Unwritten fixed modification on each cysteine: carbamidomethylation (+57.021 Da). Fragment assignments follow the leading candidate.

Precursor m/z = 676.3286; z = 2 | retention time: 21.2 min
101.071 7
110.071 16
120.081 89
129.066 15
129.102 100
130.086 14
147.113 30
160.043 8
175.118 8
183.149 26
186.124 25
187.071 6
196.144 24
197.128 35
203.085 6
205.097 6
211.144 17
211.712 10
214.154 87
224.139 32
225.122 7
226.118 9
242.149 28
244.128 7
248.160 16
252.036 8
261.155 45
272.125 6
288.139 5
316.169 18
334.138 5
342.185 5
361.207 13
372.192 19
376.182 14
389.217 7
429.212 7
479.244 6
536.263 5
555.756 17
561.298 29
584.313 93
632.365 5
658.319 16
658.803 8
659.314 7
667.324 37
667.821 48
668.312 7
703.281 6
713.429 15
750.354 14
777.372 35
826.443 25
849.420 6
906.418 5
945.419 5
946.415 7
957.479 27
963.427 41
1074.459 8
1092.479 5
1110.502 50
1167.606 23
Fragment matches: 147.113 y1, 261.155 y2, 376.182 y3, 561.298 y5, 777.372 y7, 906.418 y8, 963.427 y9, 1110.502 y10, 555.756 y10^2+, 242.149 b2, 389.217 b3, 129.102 y1-H2O, 130.086 y1-NH3, 244.128 y2-NH3, 945.419 y9-H2O, 946.415 y9-NH3, 224.139 b2-H2O, 225.122 b2-NH3, 372.192 b3-NH3, 429.212 b4-NH3, 101.071 a1, 214.154 a2, 667.324 p-H2O^2+, 186.124 int GK, 187.071 int GE, 205.097 int FG, 334.138 int FGE, 120.081 imm F, 667.821 p-H2O^2+ M+1
Proposed sequence: QLFGESEGKDNK, 0.99
Mods: none; Formula: C57H90N16O22; Theoretical neutral mass: 1350.6416 Da; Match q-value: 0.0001; Stretches of unproven order: Q1-L2, S6-E7, G8-K9

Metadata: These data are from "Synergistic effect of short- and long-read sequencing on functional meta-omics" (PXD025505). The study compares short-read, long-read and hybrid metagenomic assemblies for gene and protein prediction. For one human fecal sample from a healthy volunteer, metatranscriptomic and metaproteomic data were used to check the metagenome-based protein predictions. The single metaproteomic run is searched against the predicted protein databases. Conditions of this sample: organism: human gut metagenome; material: feces; clinical group: healthy; extract: protein fraction from sequential DNA/RNA/protein extraction, in-gel tryptic digest. Protease used: trypsin. Mass spectrometer: Q Exactive HF.